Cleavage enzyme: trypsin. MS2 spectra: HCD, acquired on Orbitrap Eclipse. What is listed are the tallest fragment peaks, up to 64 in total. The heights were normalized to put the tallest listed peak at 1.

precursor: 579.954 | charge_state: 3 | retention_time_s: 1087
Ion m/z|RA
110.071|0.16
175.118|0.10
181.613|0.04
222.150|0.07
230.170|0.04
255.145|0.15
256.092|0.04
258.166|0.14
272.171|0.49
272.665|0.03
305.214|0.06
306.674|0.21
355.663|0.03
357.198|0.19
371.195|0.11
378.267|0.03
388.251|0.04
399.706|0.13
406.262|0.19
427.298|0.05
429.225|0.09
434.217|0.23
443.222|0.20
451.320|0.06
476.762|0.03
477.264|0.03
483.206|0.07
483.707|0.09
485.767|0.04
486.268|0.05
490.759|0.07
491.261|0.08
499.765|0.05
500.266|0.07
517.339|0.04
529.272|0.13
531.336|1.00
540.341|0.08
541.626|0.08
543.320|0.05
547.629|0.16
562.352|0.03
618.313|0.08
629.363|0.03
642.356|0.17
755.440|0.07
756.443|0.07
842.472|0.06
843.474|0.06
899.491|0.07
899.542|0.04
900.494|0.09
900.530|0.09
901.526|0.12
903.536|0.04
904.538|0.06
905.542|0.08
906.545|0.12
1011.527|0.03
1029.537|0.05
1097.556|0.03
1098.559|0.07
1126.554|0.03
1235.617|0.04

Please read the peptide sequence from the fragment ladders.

With m/z 579.954 and charge 3+, the precursor has a neutral mass of 1736.840 Da.

y series, C-terminal residue first, counted from water plus a proton (19.018):
y1 175.118: +156.100 = R
y2 272.171: +97.053 = P
y4 529.272: +257.101 = possibly A + W, or C(+57.02) + P, or E + Q
y5 642.356: +113.084 = L/I
y6 755.440: +113.084 = L/I
y7 842.472: +87.032 = S
y8 899.491: +57.019 = G
Delta (MH+ - last y): 838.36 = a gap (residues unknown)

Start at 1.007 (a proton) and follow the b series from the N-terminus:
b1 406.262: +405.255 = T with the terminal +304.21
b2 543.320: +137.058 = H

Across the two ladders, b 543.320 to the complement of y 899.491: 296.04 = a gap (residues unknown)

Partial sequence: [TMTpro]-TH[296.04 Da]GSLL[257.101 Da]PR. L is written for L/I.

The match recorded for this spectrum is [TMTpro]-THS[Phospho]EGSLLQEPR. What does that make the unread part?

S[Phospho]E weighs 296.041, for the gap of 296.04.
QE weighs 257.101, for the gap of 257.101.
Peptide mass: 1736.842 Da (calculated).

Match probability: 0.99
Peaks accounted for:
110.071: Imm-H
175.118: y1
255.145: y2-NH3
272.171: y2
305.214: intact tag
306.674: b3-H3PO4²⁺
355.663: b3²⁺
371.195: b4-H3PO4²⁺
378.267: a1
399.706: b5-H3PO4²⁺
406.262: b1
443.222: b6-H3PO4²⁺
483.206: b6-H2O²⁺
483.707: b6-H2O²⁺ M+1
499.765: b7-H3PO4²⁺
529.272: y4
543.320: b2
642.356: y5
755.440: y6
842.472: y7
843.474: y7 M+1
899.491: y8
1097.556: y10-H3PO4